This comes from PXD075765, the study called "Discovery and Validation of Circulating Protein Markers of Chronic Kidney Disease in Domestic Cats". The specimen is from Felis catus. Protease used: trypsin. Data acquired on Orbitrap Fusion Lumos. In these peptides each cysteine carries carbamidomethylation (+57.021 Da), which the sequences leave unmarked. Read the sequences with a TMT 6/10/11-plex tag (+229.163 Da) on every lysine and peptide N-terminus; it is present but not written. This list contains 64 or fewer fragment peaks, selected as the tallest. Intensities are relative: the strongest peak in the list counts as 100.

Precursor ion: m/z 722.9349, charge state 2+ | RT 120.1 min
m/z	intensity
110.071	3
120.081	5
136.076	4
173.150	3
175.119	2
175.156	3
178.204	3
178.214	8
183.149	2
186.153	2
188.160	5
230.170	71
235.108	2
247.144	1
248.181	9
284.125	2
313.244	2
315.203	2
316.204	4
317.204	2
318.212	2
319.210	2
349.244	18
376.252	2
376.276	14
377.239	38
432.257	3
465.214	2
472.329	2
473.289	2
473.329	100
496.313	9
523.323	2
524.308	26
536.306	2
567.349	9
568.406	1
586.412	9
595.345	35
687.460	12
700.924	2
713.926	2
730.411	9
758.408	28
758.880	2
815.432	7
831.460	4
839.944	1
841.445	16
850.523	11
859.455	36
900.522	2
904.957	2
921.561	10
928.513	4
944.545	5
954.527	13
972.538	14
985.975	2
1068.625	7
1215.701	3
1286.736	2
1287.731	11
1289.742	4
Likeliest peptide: FFAYTLPK
Probability: 0.99
Molecular formula: C67[13C]8H111N11[15N]2O15
Precursor error: +1.4 ppm
Matched intensity: 82%
Bond coverage: 7 of 7
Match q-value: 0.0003
Protein: Histidine-rich glycoprotein (HRG, A0ABI7ZG80)
Protein positions: 553-560
Observed mass: 1443.855 Da
Interpreted peaks: 473.329 [y2] | 230.170 [intact tag] | 377.239 [b1] | 859.455 [b5] | 595.345 [b3] | 758.408 [b4] | 524.308 [b2] | 349.244 [a1] | 841.445 [b5-H2O] | 972.538 [b6] | 376.276 [y1] | 954.527 [b6-H2O] | 687.460 [y4] | 850.523 [y5] | 921.561 [y6] | 586.412 [y3] | 730.411 [a4] | 496.313 [a2] | 567.349 [a3] | 1068.625 [y7] | 120.081 [immonium F] | 944.545 [a6] | 136.076 [immonium Y] | 831.460 [a5] | 235.108 [int AY] | 713.926 [parent-H2O++] | 568.406 [y3-H2O]